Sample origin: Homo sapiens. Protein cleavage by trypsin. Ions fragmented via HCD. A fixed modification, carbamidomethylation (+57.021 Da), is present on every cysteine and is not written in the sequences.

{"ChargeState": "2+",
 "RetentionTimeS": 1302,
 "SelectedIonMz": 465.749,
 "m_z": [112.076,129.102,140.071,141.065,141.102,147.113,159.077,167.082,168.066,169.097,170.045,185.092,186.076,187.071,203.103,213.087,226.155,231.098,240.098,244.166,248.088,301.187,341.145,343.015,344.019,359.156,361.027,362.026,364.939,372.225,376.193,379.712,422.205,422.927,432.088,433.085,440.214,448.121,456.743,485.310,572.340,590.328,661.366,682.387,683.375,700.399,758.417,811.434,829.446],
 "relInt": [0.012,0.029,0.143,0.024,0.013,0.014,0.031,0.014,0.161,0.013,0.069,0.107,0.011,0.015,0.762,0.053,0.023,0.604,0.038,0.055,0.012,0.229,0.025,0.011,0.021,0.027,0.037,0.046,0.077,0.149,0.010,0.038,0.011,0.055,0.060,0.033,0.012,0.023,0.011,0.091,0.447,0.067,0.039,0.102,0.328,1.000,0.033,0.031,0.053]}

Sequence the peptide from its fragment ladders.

A precursor at m/z 465.749 with charge 2+ means a neutral mass of 929.483 Da.

Reading the y ions from the C-terminus, with water plus a proton (19.018) as the start:
y1 147.113: +128.095 = K
y2 244.166: +97.053 = P
y3 301.187: +57.021 = G
y4 372.225: +71.038 = A
y5 485.310: +113.085 = L/I
y6 572.340: +87.030 = S
y7 700.399: +128.059 = Q
y8 829.446: +129.047 = E
Mass difference, last y ion to MH+: 101.04 = T

b ions, from the N-terminus, starting at a proton (1.007):
b2 231.098: +230.091 = perhaps E + T, or M + V (order unknown)
b3 359.156: +128.058 = Q

The match is TEQSLAGPK (calculated mass 929.482 Da). Note that the steps do not separate L from I.

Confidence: high
Assignments:
129.102,y1-H2O
147.113,y1
203.103,a2
213.087,b2-H2O
226.155,y2-H2O
231.098,b2
244.166,y2
301.187,y3
341.145,b3-H2O
359.156,b3
372.225,y4
456.743,precursor-H2O++
485.310,y5
572.340,y6
682.387,y7-H2O
683.375,y7-NH3
700.399,y7
811.434,y8-H2O
829.446,y8